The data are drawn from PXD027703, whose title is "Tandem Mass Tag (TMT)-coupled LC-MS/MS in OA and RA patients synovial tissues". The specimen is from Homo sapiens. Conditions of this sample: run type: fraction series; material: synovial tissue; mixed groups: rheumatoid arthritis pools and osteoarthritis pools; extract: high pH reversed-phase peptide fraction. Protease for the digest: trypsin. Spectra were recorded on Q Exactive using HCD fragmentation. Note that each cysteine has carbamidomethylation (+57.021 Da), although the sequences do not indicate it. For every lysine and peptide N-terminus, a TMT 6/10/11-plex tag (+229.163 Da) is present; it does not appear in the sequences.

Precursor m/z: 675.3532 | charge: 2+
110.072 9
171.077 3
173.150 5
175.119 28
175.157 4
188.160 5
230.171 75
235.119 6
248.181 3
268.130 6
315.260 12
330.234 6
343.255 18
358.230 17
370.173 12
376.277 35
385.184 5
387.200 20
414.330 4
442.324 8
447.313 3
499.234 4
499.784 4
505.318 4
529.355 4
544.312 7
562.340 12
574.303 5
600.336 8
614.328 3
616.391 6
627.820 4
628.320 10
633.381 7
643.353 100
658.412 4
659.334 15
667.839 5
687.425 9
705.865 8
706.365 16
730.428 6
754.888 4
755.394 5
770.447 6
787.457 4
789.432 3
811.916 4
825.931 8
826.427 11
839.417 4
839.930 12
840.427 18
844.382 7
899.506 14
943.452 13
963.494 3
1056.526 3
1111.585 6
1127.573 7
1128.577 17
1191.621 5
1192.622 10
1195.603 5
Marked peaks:
175.119 → y1+
387.200 → y3+
343.255 → b1+
442.324 → b2+
529.355 → b3+
616.391 → b4+
687.425 → b5+
370.173 → y3-NH3+
844.382 → y8-CH4SO+
943.452 → y9-CH4SO+
899.506 → b7-CH4SO+
1111.585 → b9-CH4SO+
315.260 → a1+
414.330 → a2+
643.353 → precursor-CH4SO++
230.171 → cleaved tag
Top candidate: IVSSAM(ox)EPDR
Chance of being right: 99%
Precursor error: +4.4 ppm
Backbone bonds with an ion: 7 of 9
Organism: Homo sapiens
Observed mass: 1348.692 Da
Order not shown by the fragments: M6-E7, P8-D9